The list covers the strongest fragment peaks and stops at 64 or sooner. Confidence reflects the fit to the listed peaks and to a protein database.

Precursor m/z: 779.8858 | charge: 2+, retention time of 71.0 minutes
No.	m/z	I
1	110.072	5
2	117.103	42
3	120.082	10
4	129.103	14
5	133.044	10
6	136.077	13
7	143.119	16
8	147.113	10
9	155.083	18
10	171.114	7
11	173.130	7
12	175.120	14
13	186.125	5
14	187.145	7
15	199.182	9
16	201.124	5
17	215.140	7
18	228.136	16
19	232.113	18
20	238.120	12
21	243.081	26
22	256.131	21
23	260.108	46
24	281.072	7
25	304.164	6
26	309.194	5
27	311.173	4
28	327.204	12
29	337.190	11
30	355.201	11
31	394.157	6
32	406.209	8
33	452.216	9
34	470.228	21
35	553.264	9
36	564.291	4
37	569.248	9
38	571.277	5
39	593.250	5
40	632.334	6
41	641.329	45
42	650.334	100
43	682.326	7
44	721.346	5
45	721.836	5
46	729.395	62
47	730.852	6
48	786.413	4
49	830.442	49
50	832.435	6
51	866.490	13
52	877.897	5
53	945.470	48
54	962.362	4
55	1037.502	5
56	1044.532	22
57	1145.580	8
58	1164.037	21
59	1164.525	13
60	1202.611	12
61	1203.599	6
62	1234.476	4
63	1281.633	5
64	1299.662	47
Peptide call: VC[+57.0215]PGTVDTPSLQER (confidence 99%)
Calculated mass: 1557.7457 Da
Bonds covered: 10 of 13
Residues the ladder does not order: V1-C2, S10-Q12
Peak annotations: 650.334 [y12++], 729.395 [y6], 830.442 [y7], 945.470 [y8], 1299.662 [y12], 260.108 [b2], 641.329 [y12-H2O++], 1044.532 [y9], 470.228 [internal-PGTVD], 256.131 [internal-PGT], 232.113 [a2], 155.083 [internal-PG], 175.120 [y1], 1202.611 [y11], 238.120 [internal-PGT-H2O], 355.201 [internal-PGTV], 133.044 [imm(C(cam))], 1145.580 [y10], 173.130 [internal-TV-CO], 304.164 [y2], 632.334 [y5], 721.346 [y13-H2O++], 201.124 [internal-TV], 571.277 [internal-PGTVDT], 721.836 [y13-NH3++], 564.291 [y10-H2O++]

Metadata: The sample derives from Homo sapiens. MS2 fragmentation method: HCD.